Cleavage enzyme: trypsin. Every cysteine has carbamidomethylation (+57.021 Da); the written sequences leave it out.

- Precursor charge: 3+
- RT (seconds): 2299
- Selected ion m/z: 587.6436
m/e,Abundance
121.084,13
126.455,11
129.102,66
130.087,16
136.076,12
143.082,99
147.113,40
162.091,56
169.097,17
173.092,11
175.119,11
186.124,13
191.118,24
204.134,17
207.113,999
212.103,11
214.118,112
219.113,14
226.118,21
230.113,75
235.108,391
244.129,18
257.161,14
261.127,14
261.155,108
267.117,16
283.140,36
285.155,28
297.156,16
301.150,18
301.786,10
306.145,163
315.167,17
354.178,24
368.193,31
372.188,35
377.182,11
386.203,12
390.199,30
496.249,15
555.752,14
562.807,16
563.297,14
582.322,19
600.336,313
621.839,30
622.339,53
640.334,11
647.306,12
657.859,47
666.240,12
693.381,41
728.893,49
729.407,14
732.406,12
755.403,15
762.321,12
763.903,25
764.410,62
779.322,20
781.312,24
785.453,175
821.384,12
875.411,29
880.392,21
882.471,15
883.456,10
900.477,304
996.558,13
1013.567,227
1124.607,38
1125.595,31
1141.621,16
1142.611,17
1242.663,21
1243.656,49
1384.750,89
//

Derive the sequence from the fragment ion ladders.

Precursor m/z 587.6436 at 3+ works out to 1759.909 Da neutral mass.

Reading the y ions from the C-terminus, with water plus a proton (19.018) as the start:
y1 147.113: +128.095 = K
y2 204.134: +57.021 = G
y3 261.155: +57.021 = G
y4 390.199: +129.044 = E
y6 600.336: +210.137 = a gap consistent with L/I + P
y8 785.453: +185.117 = a gap consistent with G + K
y9 900.477: +115.024 = D
y10 1013.567: +113.090 = L/I
y11 1141.621: +128.054 = Q
y12 1242.663: +101.042 = T
y14 1384.750: +142.087 = possibly A + A
Gap from the last y ion to MH+: 376.17 = a gap, left open

From a start of one proton (1.007), the b ions read from the N-terminal end:
b2 235.108: +234.101 = a gap consistent with A + Y, or F + S, or H + P
b3 306.145: +71.037 = A
b4 377.182: +71.037 = A

Partial sequence: {234.101}AA{142.087}TQLD{185.117}{210.137}EGGK. I and L are not distinguished.

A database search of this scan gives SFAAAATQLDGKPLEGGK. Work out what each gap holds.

234.101 = SF (calculated 234.100)
142.087 = AA (calculated 142.074)
185.117 = GK (calculated 185.116)
210.137 = PL (calculated 210.137)
Calculated mass 1759.910 Da; observed 1759.909 Da.

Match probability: 0.99
Identified fragments: y1-H2O 129.102; y1-NH3 130.087; AA internal 143.082; y1 147.113; AT internal 173.092; y2-H2O 186.124; FA-CO internal 191.118; y2 204.134; a2 207.113; TQ-H2O internal 212.103; AAA internal 214.118; FA internal 219.113; TQ internal 230.113; b2 235.108; y3-NH3 244.129; y3 261.155; ATQ-H2O internal 283.140; AAAA internal 285.155; ATQ internal 301.150; b3 306.145; AAAT internal 315.167; y4-H2O 372.188; b4 377.182; y4 390.199; y11-NH3++ 562.807; y6-H2O 582.322; y6 600.336; y12++ 621.839; y16-NH3++ 755.403; y8 785.453; y9-H2O 882.471; y9-NH3 883.456; y9 900.477; y10 1013.567; y11 1141.621; y12 1242.663; y14 1384.750